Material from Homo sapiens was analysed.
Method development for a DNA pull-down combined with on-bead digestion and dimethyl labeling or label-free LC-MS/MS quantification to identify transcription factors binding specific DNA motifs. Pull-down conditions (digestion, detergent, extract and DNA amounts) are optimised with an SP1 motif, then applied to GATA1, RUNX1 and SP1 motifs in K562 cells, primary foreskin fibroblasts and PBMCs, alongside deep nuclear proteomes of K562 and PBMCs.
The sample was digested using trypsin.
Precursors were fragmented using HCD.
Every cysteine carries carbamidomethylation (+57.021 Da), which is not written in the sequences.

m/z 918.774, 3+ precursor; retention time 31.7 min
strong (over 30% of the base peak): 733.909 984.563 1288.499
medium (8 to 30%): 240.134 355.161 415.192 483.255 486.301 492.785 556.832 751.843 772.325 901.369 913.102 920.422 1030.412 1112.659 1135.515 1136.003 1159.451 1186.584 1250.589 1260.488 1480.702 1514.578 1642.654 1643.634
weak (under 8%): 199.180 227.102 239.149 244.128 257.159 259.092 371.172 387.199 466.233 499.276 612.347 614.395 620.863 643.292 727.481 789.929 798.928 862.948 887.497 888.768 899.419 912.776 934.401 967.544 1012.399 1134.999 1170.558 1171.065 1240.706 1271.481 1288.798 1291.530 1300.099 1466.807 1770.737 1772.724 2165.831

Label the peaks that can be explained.
  486.301 y4
  614.395 y5 +K
  727.481 y6 +L
  984.563 y8 +PC
  492.785 y8(2+)
  1112.659 y9 +K
  556.832 y9(2+)
  1240.706 y10 +Q
  620.863 y10(2+)
  1466.807 y12 +PE
  733.909 y12(2+)
  862.948 y14(2+) +EE
  1170.558 y19(2+)
  415.192 b3 +REE
  772.325 b6 +PME
  901.369 b7 +E
  1030.412 b8 +E
  1159.451 b9 +E
  1288.499 b10 +E
  1514.578 b12 +PE
  1642.654 b13 +Q
  1770.737 b14 +K
  934.401 b15(2+) +P
  1134.999 b18(2+) +CLK
  967.544 y8-NH3
  612.347 y10-NH3(2+)
  1012.399 b8-H2O
  1271.481 b10-NH3
  387.199 a3
  913.102 precursor-NH3(3+)
  227.102 int(EP)
  257.159 int(QK)
  259.092 int(EE)
  355.161 int(PEQ)
  371.172 int(PCL)
  483.255 int(PEQK)

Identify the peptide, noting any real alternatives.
{"REEPMEEEEEPEQKPCLKPTLR": "99%"}